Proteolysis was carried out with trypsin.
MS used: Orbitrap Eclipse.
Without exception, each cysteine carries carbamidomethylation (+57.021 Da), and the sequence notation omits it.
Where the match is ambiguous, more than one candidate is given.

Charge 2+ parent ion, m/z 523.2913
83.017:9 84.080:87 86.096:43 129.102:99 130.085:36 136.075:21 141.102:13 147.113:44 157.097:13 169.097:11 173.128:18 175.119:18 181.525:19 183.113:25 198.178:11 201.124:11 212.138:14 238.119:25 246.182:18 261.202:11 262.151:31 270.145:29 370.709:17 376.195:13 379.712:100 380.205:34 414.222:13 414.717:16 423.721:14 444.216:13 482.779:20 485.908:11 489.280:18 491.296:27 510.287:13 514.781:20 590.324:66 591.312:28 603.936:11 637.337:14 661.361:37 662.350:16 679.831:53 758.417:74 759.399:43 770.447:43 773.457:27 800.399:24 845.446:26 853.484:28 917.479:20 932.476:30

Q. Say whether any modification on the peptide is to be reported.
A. Yes. Mods: oxidation on M2.

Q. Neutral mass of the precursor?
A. It comes to 1044.568 Da, via (m/z − 1.00728) × 2.

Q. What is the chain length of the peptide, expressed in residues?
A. Residue count: 8.

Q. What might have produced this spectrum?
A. KM(+15.99)FITYVK
Posterior probability: 0.99

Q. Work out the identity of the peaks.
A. 129.102 (y1-H2O), 84.080 (imm(K-NH3)), 147.113 (y1), 770.447 (y6), 86.096 (imm(L/I)), 130.085 (y1-NH3), 853.484 (y7-CH4SO), 800.399 (b6), 136.075 (imm(Y)), 514.781 (precursor-NH3++), 917.479 (y7), 246.182 (y2), 212.138 (b2-CH4SO), 637.337 (b5), 510.287 (y4)